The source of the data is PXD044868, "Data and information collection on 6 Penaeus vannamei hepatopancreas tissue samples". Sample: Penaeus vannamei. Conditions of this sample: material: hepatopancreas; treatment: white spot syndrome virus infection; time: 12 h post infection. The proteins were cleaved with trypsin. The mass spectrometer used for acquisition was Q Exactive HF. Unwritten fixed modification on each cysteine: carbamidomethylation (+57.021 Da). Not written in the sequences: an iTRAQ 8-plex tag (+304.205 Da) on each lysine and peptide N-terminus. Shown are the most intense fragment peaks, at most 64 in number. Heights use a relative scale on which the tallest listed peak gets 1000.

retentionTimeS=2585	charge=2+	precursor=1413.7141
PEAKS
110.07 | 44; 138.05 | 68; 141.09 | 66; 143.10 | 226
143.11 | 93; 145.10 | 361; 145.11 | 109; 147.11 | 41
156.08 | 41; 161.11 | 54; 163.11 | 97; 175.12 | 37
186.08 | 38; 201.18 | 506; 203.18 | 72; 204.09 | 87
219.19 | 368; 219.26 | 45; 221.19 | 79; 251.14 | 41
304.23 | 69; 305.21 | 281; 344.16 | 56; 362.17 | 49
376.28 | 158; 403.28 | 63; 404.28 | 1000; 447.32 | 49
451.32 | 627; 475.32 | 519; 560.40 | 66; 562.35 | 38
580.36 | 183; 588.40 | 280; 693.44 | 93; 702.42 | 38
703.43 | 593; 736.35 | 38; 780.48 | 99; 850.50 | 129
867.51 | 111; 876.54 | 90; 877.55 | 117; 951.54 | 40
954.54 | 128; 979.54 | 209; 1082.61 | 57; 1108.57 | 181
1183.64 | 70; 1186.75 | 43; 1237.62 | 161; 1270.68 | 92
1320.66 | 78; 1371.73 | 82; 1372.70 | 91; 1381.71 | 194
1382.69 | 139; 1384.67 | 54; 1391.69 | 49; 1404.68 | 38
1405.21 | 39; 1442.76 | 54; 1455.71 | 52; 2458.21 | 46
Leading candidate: VALDFEEEM[Oxidation]ATSTQSSSLEK
Est. probability: 0.99
Calculated monoisotopic mass: 2825.4102 Da
Error: +1.2 ppm
Matched intensity: 64%
Bond coverage: 19 of 19
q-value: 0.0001
Precursor neutral mass: 2825.414 Da
Peptide ends: one end was not made by the enzyme
Residues the ladder does not order: none
Labelled peaks: 404.28 b1 | 451.32 y1 | 703.43 b4 | 475.32 b2 | 305.21 whole tag | 588.40 b3 | 979.54 b6 | 1381.71 p-CH4SO²⁺ | 580.36 y2 | 1108.57 b7 | 1237.62 b8 | 376.28 a1 | 850.50 b5 | 954.54 y6 | 867.51 y5 | 780.48 y4 | 693.44 y3 | 1270.68 y9 | 1371.73 y10 | 1320.66 b9-CH4SO | 1183.64 y8 | 560.40 a3 | 1082.61 y7 | 1384.67 b9 | 1442.76 y11 | 1455.71 b10 | 1391.69 b10-CH4SO | 447.32 a2 | 951.54 a6 | 1405.21 p-NH3²⁺ | 1404.68 p-H2O²⁺ | 562.35 y2-H2O